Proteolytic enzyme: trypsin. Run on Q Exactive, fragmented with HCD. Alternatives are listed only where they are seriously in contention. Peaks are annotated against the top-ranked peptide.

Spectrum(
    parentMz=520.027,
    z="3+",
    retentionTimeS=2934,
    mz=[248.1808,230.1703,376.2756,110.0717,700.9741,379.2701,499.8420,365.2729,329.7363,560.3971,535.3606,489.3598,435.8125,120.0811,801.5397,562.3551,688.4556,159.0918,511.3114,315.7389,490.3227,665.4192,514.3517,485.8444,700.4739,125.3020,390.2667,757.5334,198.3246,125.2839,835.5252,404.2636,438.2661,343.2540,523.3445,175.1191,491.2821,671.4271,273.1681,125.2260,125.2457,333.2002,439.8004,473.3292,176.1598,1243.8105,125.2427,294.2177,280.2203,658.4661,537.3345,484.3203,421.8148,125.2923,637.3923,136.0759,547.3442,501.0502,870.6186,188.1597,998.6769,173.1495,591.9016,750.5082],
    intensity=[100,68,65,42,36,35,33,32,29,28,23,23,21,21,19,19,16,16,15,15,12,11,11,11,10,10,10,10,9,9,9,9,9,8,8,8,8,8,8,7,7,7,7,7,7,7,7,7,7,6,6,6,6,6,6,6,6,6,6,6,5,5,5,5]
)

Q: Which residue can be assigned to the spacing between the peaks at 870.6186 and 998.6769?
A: The step is 128.0583; glutamine (Q) has residue mass 128.0586 and matches it.

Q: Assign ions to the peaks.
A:
230.17 cleaved tag
376.28 y1
379.27 b3++
499.84 b5++
329.74 b2++
560.40 y3
535.36 b6++
489.36 y2
435.81 b4++
801.54 y5
688.46 y4
514.35 precursor-NH3+++
757.53 b3
671.43 y4-NH3
294.22 b1++
658.47 b2
870.62 b4
998.68 b5
591.90 b7++

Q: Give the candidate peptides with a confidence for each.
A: {"[+229.1629]-K[+229.1629]AVLQALK[+229.1629]": "99%"}

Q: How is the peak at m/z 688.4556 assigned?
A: m/z 688.4556, ion y4, the last 4 residues (QALK), charge 1+.

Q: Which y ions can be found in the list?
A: y1, y2, y3, y4 and y5.

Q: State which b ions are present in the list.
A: b1, b2, b3, b4, b5, b6 and b7.

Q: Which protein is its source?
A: Valine--tRNA ligase (vars1, A0A8C5CQU4), residues 680 to 687.